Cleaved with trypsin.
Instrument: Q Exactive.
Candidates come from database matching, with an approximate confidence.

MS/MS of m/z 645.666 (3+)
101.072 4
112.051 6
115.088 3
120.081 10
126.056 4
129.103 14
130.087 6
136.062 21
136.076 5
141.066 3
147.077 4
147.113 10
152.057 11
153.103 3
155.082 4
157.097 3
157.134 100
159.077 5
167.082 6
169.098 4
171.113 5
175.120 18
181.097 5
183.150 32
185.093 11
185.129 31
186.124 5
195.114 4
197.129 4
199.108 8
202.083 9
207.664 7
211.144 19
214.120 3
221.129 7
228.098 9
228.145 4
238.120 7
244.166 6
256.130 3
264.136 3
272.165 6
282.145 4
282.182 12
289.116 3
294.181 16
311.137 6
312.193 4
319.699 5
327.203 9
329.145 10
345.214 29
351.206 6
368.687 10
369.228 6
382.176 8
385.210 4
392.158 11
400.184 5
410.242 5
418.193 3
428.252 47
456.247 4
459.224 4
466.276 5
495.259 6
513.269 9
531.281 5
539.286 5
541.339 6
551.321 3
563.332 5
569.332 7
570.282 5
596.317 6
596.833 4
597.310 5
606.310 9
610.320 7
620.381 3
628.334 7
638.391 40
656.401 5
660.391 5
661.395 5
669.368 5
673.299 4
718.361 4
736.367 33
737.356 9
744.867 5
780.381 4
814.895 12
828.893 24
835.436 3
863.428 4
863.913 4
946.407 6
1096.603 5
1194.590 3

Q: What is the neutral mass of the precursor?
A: That works out to 1933.976 Da: (m/z − 1.00728) × 3.

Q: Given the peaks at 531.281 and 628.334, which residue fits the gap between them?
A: The gap is 97.053, which matches proline (P), residue mass 97.053.

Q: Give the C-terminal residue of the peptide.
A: Lysine, K.

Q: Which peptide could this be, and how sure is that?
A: AISGTTPIASSNVPLT[Phospho]PTK (99%)

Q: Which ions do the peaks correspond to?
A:
- 147.113: y1+
- 345.214: y3+
- 736.367: y6+
- 368.687: y6++
- 835.436: y7+
- 1194.590: y11+
- 185.129: b2+
- 272.165: b3+
- 531.281: b6+
- 628.334: b7+
- 129.103: y1-H2O+
- 130.087: y1-NH3+
- 327.203: y3-H2O+
- 428.252: y4-H3PO4+
- 541.339: y5-H3PO4+
- 638.391: y6-H3PO4+
- 718.361: y6-H2O+
- 319.699: y6-H3PO4++
- 369.228: y7-H3PO4++
- 1096.603: y11-H3PO4+
- 744.867: y14-NH3++
- 513.269: b6-H2O+
- 610.320: b7-H2O+
- 157.134: a2+
- 244.166: a3+
- 141.066: int GT-H2O
- 159.077: int GT
- 171.113: int TP-CO
- 181.097: int TP-H2O
- 183.150: int PI-CO
- 186.124: int NV-CO
- 197.129: int VP
- 199.108: int TP
- 202.083: int SN
- 211.144: int PI
- 214.120: int NV
- 282.182: int PIA
- 289.116: int SSN
- 294.181: int TPI-H2O
- 312.193: int TPI
- 392.158: int PLT[Phospho]
- 456.247: int PIASS

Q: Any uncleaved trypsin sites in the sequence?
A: Zero missed sites.